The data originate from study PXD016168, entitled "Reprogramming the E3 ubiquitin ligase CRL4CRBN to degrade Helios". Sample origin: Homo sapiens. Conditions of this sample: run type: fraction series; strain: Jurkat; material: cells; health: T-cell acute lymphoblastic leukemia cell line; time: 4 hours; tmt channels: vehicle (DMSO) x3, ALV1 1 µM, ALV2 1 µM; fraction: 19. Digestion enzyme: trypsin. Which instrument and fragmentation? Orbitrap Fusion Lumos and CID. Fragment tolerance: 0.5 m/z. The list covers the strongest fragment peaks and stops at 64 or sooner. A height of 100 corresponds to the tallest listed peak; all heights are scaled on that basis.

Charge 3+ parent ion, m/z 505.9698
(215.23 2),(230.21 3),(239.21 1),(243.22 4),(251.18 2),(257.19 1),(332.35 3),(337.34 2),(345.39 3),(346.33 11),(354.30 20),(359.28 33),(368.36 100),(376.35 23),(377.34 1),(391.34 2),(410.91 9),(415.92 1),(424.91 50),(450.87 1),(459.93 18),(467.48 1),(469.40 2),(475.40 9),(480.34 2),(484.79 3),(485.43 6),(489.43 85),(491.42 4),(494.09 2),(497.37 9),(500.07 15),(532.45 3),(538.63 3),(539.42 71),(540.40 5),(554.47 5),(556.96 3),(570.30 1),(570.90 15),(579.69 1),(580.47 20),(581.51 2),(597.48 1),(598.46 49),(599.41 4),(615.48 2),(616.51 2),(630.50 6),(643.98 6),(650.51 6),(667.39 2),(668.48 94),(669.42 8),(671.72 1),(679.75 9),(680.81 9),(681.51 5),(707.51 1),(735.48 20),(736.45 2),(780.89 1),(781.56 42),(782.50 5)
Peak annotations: y1 at 376.35, y2 at 539.42, y3 at 668.48, y4 at 781.56, y4^2 at 391.34, y5^2 at 459.93, y8^3 at 410.91, b3 at 497.37, b4 at 598.46, b5 at 735.48, b5^2 at 368.36, b6^2 at 424.91, b7^2 at 489.43, b8^2 at 570.90, y3-18 at 650.51, b4-18 at 580.47, b5-18^2 or y1-17 at 359.28, prec-18^3 at 500.07, y1+i at 377.34, y2+i at 540.40, b4-18+i at 581.51, b4+i at 599.41, y3+i at 669.42, b5+i at 736.45, y4+i at 782.50
Potential peptides: {"(+229.16)-GPITHLEYK(+229.16)": "confident, 99%"}
Molecular formula: C65[13C]8H116N14[15N]2O18; Precursor error: +0.9 ppm; Matched intensity: 82%; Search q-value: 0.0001; Protein match: AP-5 complex subunit mu-1 (AP5M1, Q9H0R1); Protein positions: 364-372; Species: Homo sapiens; Order not fixed by the main ion series: P2-I3